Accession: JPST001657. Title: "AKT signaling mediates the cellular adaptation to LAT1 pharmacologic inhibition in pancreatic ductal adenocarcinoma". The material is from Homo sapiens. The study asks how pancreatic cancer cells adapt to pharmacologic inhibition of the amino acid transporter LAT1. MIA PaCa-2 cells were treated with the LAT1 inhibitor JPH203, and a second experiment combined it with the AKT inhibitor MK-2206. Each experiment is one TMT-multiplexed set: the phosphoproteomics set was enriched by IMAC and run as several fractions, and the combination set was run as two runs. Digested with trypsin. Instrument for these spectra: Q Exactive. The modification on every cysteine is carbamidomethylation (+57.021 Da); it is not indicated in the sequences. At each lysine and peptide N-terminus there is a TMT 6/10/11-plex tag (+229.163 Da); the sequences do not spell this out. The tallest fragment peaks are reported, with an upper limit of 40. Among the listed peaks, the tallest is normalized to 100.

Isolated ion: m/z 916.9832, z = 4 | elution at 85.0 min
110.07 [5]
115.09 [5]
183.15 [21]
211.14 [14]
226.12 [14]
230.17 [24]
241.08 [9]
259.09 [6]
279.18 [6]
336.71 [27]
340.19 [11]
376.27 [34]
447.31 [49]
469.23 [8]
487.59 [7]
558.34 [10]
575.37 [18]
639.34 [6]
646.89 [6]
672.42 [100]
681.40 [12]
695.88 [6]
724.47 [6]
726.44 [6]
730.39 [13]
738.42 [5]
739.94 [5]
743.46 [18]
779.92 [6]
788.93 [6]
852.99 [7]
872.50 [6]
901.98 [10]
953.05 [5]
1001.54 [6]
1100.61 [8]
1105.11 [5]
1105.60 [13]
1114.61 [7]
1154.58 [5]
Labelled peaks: 376.27 = y1 +K, 447.31 = y2 +A, 575.37 = y3 +Q, 672.42 = y4 +P, 336.71 = y4^2+, 743.46 = y5 +A, 872.50 = y6 +E, 1001.54 = y7 +E, 639.34 = b9^2+, 695.88 = b10^2+ +I, 788.93 = b12^2+ +SV, 558.34 = y3-17, 724.47 = b4-98, 646.89 = b10-98^2+, 730.39 = b11-18^2+, 739.94 = b12-98^2+, 779.92 = b12-18^2+, 901.98 = b15-17^2+, 1154.58 = b20-17^2+, 183.15 = internal PL-28, 211.14 = internal PL, 226.12 = internal PQ, 241.08 = internal EE-18, 259.09 = internal EE, 340.19 = internal PLE, 469.23 = internal PLEE, 230.17 = tag ion
Peptide call: RRLS[+79.9663]AQGQAISVVGSLSSMSPLEEEAPQAK
Confidence in the match: 90%
Calculated monoisotopic mass: 3663.9061 Da
Share of listed intensity explained: 83%
Bond coverage: 10 of 29
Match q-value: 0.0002
Protein: Symplekin (SYMPK, Q92797)
Organism: Homo sapiens
Observed mass: 3663.904 Da